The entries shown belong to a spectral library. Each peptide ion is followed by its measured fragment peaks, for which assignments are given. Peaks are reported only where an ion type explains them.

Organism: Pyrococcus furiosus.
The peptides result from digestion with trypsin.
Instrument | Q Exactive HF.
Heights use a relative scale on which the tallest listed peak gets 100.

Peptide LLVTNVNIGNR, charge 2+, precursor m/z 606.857
175.119	23	y1
199.178	100	a2
227.176	55	b2
459.268	5	y4
573.313	10	y5
786.424	12	y7
887.467	33	y8
986.538	19	y9
Assignment confidence: 0.99

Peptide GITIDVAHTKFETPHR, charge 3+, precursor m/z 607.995
110.072	24	immonium H
143.118	100	a2
171.113	25	b2
175.119	29	y1
187.144	49	internal-IT-CO
215.138	6	internal-IT
254.152	6	b3-H2O
272.161	6	b3
330.165	10	internal-TID
409.225	8	y3
567.797	9	y9-H2O 2+
639.319	8	y5
710.363	10	y12-H2O 2+
719.359	21	y12 2+
775.916	7	y13 2+
786.390	6	y6
817.415	7	y14-H2O 2+
826.432	17	y14 2+
914.482	6	y7
1015.534	13	y8
Assignment confidence: 0.99

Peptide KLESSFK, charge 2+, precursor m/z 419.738
120.081	38	immonium F
129.102	100	y1-H2O
130.086	25	y1-NH3
147.113	28	y1
294.183	7	y2
381.213	12	y3
411.219	6	precursor-NH3 2+
468.246	9	y4
597.286	20	y5
710.368	35	y6
Assignment confidence: 0.99